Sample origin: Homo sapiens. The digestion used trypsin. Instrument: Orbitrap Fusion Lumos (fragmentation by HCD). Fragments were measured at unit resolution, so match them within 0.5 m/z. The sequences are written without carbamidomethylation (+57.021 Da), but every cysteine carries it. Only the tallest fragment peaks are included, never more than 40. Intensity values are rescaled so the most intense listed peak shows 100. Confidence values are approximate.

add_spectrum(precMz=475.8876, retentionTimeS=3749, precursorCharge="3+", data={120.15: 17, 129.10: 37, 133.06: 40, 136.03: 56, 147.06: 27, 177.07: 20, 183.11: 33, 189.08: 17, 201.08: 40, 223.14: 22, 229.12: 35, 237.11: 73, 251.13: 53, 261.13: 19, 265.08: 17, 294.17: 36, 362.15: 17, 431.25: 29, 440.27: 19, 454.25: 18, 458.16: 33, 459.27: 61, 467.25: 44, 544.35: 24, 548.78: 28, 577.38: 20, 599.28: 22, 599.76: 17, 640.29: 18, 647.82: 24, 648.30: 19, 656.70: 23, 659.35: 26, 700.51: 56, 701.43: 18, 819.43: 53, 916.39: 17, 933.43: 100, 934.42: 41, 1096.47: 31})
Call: IDTYNCDLHFK (50%); alternatively LDTYNCDLHFK (50%)
Mass alone cannot separate the I and L versions.
Assignments for the first candidate: 147.06 -> y1 | 294.17 -> y2 | 431.25 -> y3 | 544.35 -> y4 | 659.35 -> y5 | 819.43 -> y6 | 933.43 -> y7 | 467.25 -> y7^2 | 1096.47 -> y8 | 548.78 -> y8^2 | 599.28 -> y9^2 | 656.70 -> y10^2 | 229.12 -> b2 | 640.29 -> b10^2 | 129.10 -> y1-H2O | 916.39 -> y7-NH3 | 647.82 -> y10-H2O^2 | 201.08 -> a2 | 120.15 -> imm(F) | 136.03 -> imm(Y) | 934.42 -> y7 iso1